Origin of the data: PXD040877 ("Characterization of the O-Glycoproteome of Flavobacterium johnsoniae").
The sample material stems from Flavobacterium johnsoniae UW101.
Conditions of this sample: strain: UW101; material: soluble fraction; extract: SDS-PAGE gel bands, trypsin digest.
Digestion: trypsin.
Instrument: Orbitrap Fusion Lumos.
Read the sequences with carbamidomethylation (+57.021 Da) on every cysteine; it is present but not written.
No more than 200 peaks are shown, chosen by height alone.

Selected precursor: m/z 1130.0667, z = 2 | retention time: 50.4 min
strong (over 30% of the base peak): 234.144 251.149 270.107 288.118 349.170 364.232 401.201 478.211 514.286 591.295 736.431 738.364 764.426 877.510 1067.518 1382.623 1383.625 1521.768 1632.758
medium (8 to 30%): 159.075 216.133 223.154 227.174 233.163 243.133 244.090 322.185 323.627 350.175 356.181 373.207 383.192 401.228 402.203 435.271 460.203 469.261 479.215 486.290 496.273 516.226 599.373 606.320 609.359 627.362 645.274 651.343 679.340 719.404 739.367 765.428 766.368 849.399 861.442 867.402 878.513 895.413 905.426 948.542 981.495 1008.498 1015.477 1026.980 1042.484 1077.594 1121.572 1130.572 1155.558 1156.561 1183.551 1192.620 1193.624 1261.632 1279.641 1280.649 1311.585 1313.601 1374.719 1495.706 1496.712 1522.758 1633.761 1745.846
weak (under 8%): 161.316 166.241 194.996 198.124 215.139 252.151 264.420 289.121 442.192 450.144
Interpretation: GTEIILHIAEDSLEFLEDSK (confidence 0.99)
Mass error: -5.7 ppm | Matched intensity: 81% | Cleavages seen: 17 of 19 | Source protein: Heat shock protein Hsp90 (Fjoh_0260, A5FND0) | Observed mass: 2258.119 Da | Order taken from the database: G1-T2, S19-K20
Marked peaks: 234.144 y2 | 349.170 y3 | 478.211 y4 | 591.295 y5 | 738.364 y6 | 867.402 y7 | 1067.518 y9 | 1311.585 y11 | 1382.623 y12 | 1495.706 y13 | 1632.758 y14 | 1745.846 y15 | 159.075 b2 | 288.118 b3 | 401.201 b4 | 514.286 b5 | 627.362 b6 | 764.426 b7 | 877.510 b8 | 948.542 b9 | 1077.594 b10 | 1192.620 b11 | 1279.641 b12 | 1521.768 b14 | 216.133 y2-H2O | 460.203 y4-H2O | 849.399 y7-H2O | 270.107 b3-H2O | 383.192 b4-H2O | 496.273 b5-H2O | 609.359 b6-H2O | 1261.632 b12-H2O | 1374.719 b13-H2O | 373.207 a4 | 486.290 a5 | 599.373 a6 | 736.431 a7 | 215.139 int. EI-CO | 223.154 int. LH-CO | 227.174 int. II | 243.133 int. EI | 251.149 int. LH | 322.185 int. HIA | 364.232 int. ILH | 435.271 int. LHIA | 252.151 int. LH iso1 | 289.121 b3 iso1 | 350.175 y3 iso1 | 402.203 b4 iso1 | 479.215 y4 iso1 | 739.367 y6 iso1 | 765.428 b7 iso1 | 878.513 b8 iso1 | 1193.624 b11 iso1 | 1280.649 b12 iso1 | 1383.625 y12 iso1 | 1496.712 y13 iso1 | 1522.758 b14 iso1 | 1633.761 y14 iso1